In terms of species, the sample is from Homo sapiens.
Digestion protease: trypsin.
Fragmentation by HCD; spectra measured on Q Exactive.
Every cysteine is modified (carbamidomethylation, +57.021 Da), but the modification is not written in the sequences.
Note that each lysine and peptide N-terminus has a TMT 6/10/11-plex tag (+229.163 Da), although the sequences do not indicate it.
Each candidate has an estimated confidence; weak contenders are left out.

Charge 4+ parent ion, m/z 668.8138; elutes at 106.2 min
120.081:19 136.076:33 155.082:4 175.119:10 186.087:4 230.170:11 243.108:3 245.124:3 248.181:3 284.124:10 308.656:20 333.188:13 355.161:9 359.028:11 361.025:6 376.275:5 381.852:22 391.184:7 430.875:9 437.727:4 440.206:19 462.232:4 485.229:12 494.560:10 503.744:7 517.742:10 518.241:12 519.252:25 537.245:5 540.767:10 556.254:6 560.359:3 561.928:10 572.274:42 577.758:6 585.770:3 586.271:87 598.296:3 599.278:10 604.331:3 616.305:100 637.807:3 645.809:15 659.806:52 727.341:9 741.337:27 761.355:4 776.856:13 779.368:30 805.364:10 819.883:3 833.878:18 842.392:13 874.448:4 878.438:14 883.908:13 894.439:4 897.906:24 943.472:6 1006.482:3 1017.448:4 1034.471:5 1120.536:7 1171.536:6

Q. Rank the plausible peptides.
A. TREEECHFYAGGQVYPGEASR
Chance of being right: 0.99

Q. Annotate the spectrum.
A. y(6)+ 616.31, b(7)++ 586.27, b(8)++ 659.81, immonium Y 136.08, y(7)+ 779.37, b(9)++ 741.34, y(5)+ 519.25, b(13)++ 897.91, y(6)++ 308.66, b(8)+++ 440.21, immonium F 120.08, b(12)++ 833.88, y(8)+ 878.44, y(3)+ 333.19, b(10)++ 776.86, b(10)+++ 518.24, whole tag 230.17, b(9)+++ 494.56, b(11)++ 805.36, b(6)++ 517.74, y(6)-NH3+ 599.28, PGE internal 284.12, y(1)+ 175.12, PGEA internal 355.16, b(7)+++ 391.18, y(11)+ 1120.54, b(12)+++ 556.25, b(7)-NH3++ 577.76, b(7)+ 1171.54, b(6)+ 1034.47, b(11)+++ 537.25, PG internal 155.08, y(4)+ 462.23, b(5)+ 874.45, b(5)++ 437.73, GQ internal 186.09, b(6)-NH3+ 1017.45, y(7)-H2O+ 761.36, GGQ internal 243.11, a(6)+ 1006.48, y(6)-H2O+ 598.30, y(2)-NH3+ 245.12, y(15)++ 819.88

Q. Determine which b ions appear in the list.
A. b5, b6, b7, b8, b9, b10, b11, b12 and b13.

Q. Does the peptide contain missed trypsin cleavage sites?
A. Missed cleavage count: 1; located after R2.

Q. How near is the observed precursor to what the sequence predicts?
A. m/z (calc) = 668.8145; error = -1.0 ppm.